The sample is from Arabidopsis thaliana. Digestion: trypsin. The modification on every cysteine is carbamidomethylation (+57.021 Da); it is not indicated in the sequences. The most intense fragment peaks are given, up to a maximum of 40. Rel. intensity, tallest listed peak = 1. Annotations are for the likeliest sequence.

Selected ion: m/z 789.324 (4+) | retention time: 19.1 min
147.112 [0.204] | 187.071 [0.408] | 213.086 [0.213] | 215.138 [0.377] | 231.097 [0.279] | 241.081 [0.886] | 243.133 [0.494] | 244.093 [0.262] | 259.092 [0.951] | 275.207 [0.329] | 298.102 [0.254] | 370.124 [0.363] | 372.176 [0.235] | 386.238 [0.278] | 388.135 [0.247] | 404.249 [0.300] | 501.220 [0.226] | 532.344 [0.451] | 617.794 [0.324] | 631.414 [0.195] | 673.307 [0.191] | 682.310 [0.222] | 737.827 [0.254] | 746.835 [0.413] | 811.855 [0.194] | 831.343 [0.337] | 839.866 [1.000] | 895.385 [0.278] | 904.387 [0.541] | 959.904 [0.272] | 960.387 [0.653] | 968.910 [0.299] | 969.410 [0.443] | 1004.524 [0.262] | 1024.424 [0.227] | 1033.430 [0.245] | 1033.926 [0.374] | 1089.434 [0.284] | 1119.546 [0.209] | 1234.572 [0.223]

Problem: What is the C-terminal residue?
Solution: Lysine [K].

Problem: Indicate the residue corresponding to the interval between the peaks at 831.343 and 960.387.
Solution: The gap amounts to 129.044; the matching residue is glutamate (E) at residue mass 129.043.

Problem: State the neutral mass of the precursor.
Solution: That works out to 3153.267 Da: (m/z − 1.00728) × 4.

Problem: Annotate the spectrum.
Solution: 147.112 is y1 | 187.071 is int(EG) | 215.138 is a2 | 231.097 is int(EE-CO) | 241.081 is int(EE-H2O) | 243.133 is b2 | 244.093 is int(EN) | 259.092 is int(EE) | 275.207 is y2 | 370.124 is int(EEE-H2O) | 372.176 is b3 | 386.238 is y3-H2O | 388.135 is int(EEE) | 404.249 is y3 | 501.220 is b4 | 532.344 is y4 | 617.794 is y10++ | 631.414 is y5 | 673.307 is y11-H2O++ | 682.310 is y11++ | 737.827 is y12-H2O++ | 746.835 is y12++ | 831.343 is b7 | 839.866 is y14++ | 895.385 is y15-H2O++ | 904.387 is y15++ | 959.904 is y16-H2O++ | 960.387 is b8 | 968.910 is y16++ | 969.410 is y16++ M+1 | 1004.524 is y8 | 1024.424 is y17-H2O++ | 1033.430 is y17++ | 1033.926 is y17++ M+1 | 1119.546 is y9 | 1234.572 is y10

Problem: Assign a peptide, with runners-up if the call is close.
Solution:
* IEEESENEEEEEGEEEDDDEEVKEKK	0.99